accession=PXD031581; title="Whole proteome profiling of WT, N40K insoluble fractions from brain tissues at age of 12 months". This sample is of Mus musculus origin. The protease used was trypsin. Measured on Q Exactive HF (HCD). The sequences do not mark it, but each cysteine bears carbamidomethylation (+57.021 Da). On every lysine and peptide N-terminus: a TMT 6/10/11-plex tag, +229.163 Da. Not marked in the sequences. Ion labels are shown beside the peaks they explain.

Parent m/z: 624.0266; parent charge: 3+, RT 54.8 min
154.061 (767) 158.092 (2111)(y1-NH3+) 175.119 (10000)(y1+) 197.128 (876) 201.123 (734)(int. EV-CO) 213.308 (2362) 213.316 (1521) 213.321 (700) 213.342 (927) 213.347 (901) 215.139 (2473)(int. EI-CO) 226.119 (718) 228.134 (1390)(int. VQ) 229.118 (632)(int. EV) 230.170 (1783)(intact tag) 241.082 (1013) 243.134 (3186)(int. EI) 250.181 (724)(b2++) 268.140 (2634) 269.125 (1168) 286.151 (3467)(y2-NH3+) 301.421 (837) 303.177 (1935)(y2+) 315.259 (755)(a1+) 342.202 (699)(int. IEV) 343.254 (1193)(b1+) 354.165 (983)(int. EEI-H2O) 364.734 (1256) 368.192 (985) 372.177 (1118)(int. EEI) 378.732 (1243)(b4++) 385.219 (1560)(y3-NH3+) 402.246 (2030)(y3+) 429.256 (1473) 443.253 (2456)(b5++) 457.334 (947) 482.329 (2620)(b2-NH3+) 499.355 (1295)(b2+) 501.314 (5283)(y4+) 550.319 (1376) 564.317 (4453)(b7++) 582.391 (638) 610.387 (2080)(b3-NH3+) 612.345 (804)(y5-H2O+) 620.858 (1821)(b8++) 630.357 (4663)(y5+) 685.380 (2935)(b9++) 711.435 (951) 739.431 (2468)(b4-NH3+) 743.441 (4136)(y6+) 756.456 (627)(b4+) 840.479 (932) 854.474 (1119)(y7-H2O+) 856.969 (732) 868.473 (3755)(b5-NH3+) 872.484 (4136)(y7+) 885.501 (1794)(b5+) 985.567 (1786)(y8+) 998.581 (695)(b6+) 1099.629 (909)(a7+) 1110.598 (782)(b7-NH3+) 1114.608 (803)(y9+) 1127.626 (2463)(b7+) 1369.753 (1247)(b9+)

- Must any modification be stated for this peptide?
  No modifications to list.

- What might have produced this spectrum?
  1. IRQEEIEIEVVQR: 0.99

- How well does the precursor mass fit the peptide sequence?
  Computed m/z 624.0247, giving +3.0 ppm error.

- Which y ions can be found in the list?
  y1, y2, y3, y4, y5, y6, y7, y8 and y9.